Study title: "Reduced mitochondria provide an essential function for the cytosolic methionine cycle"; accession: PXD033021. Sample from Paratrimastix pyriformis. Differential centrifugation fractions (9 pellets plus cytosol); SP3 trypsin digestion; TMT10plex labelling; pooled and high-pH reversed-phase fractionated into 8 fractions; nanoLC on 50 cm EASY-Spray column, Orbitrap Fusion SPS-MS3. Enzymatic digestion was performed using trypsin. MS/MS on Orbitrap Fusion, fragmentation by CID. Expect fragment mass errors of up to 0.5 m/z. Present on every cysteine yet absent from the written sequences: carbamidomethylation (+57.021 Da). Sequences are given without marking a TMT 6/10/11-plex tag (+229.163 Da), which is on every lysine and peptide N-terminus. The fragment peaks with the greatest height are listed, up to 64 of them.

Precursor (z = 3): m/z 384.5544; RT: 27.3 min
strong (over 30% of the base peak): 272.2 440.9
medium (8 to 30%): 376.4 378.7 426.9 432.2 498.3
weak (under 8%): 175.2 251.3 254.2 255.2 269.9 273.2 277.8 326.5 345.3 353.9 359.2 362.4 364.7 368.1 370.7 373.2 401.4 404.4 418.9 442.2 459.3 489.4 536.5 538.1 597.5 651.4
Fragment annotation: y1 = 175.2 | y2 = 272.2 | y6 2+ = 404.4 | b1 = 345.3 | b4 2+ = 376.4 | b5 2+ = 440.9 | b6 2+ = 489.4 | y2-H2O = 254.2 | b5-H2O 2+ or b5-NH3 2+ = 432.2 | precursor-H2O 3+ = 378.7
Peptide: DRLHEPR
How sure: 0.99
Could also be: none
Calculated monoisotopic mass: 1150.6410 Da
Precursor error: +0.3 ppm
Bond coverage: 4 of 6
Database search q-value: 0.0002
Source protein: 40S ribosomal protein S17-B (PAPYR_7054, A0ABQ8UDV4)
Residues: 338-344